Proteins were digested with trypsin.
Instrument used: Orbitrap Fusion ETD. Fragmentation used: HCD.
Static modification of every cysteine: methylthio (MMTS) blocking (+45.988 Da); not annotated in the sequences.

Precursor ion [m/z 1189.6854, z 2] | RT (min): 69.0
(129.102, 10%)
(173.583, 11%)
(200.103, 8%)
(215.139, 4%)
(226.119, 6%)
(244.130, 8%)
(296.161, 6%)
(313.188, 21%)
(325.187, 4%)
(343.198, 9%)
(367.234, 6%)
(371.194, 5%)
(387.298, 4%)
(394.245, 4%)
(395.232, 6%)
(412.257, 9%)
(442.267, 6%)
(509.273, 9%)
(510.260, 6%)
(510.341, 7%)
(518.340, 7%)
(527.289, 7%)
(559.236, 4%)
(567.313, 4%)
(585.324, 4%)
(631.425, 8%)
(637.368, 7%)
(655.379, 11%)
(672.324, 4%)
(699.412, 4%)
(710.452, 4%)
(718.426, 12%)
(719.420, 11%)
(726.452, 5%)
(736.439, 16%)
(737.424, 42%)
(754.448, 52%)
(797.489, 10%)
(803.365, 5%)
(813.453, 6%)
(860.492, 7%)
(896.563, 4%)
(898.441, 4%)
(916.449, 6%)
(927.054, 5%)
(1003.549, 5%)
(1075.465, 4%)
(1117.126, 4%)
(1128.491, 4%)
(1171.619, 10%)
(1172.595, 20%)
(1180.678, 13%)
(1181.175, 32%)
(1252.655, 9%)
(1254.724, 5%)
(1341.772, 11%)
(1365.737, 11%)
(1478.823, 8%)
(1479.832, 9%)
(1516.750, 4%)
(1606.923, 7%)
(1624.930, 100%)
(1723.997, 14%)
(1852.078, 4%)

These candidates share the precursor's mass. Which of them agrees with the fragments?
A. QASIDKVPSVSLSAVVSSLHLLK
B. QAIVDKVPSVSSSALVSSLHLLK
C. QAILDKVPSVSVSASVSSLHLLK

B fits best.

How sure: 0.99
Fragment assignments: y16+ (1624.930), b7+ (754.448), b7-NH3+ (737.424), parent-NH3++ (1181.175), b3+ (313.188), b7-H2O+ (736.439), y17+ (1723.997), parent-H2O++ (1180.678), b6+ (655.379), y13+ (1341.772), y1-H2O+ (129.102), y7+ (797.489), internal VDK (343.198), b5-H2O+ (509.273), b4+ (412.257), internal DK (244.130), b2+ (200.103), b5+ (527.289), y16-H2O+ (1606.923), b6-H2O+ (637.368), y4+ (510.341), b5-NH3+ (510.260), b4-NH3+ (395.232), internal VDKV (442.267), b3-NH3+ (296.161), internal PSVS (371.194), b20++ (1003.549), a7+ (726.452), b4-H2O+ (394.245), y6+ (710.452), y18+ (1852.078), y8+ (896.563)